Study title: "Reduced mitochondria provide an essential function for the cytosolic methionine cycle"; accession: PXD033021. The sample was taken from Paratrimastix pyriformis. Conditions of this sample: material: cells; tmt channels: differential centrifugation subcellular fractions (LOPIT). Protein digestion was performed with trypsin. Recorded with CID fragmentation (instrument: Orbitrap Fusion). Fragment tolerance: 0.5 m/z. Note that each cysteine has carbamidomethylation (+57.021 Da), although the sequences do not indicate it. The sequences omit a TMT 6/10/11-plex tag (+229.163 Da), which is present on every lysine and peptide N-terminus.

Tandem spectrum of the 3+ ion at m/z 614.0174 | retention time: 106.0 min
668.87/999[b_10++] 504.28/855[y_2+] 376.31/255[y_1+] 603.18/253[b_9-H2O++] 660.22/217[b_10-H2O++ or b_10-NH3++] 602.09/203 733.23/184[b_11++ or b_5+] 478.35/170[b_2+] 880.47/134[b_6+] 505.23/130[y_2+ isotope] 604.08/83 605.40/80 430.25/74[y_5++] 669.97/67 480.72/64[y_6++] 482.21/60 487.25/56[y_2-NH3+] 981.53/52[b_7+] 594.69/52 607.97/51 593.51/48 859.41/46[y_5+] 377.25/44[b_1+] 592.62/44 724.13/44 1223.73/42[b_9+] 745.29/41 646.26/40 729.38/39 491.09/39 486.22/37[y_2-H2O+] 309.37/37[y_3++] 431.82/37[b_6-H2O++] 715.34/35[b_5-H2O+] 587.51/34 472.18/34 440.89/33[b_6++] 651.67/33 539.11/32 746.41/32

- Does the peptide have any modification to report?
  No, none.

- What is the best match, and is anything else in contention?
  FTPGTFTNQIQK (99%)

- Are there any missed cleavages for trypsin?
  There are none.